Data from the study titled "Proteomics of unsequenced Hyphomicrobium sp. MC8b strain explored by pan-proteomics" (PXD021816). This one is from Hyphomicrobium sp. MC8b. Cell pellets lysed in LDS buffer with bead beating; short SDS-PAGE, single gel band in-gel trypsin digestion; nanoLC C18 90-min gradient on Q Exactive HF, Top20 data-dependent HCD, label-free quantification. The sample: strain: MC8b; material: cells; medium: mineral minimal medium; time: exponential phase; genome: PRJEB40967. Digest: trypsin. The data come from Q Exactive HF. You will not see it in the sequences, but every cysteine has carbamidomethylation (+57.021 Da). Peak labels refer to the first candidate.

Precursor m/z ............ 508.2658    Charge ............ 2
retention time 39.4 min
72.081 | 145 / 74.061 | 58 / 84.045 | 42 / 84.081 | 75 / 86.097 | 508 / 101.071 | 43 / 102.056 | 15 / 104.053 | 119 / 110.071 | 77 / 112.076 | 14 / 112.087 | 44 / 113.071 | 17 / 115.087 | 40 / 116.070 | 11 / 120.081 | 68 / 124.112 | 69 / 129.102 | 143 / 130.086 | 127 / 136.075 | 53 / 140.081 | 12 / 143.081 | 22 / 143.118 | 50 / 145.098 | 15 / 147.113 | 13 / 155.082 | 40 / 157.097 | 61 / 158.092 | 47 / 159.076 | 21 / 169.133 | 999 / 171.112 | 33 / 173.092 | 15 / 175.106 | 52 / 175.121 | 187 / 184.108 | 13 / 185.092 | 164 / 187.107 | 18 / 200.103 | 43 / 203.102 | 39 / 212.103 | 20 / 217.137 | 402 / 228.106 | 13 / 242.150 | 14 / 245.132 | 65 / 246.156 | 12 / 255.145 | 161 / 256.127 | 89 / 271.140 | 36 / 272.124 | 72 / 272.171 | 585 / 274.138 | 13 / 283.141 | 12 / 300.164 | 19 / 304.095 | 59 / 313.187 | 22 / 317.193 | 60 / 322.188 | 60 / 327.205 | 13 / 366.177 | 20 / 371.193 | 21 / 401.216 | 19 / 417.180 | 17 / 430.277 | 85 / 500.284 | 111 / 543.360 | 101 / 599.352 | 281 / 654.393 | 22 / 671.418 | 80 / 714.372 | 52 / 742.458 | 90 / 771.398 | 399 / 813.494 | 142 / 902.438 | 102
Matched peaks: y_2+ (272.171), imm L/I (86.097), a_2+ (217.137), y_7+ (771.398), y_5+ (599.352), y_1+ (175.121), y_2-NH3+ (255.145), imm V (72.081), imm M (104.053), y_4+ (500.284), y_8+ (902.438), internal GDV (272.124), b_2+ (245.132), internal MGD (304.095), y_6+ (714.372), y_1-NH3+ (158.092), imm R-NH3 (112.087), imm E-H2O (84.045), internal GDVV (371.193), y_3+ (401.216), b_4+ (417.180), imm E (102.056)
Peptide: LMGDVVEPR
Confidence: 0.99
Competing matches: none in contention
Modifications: none | Calculated mass: 1014.5168 Da | Precursor error: +0.2 ppm | Matched intensity: 51% | Bond coverage: 8 of 8 | Source protein: DNA gyrase subunit B (gyrB, A0A1I7MTM0) | Observed mass: 1014.517 Da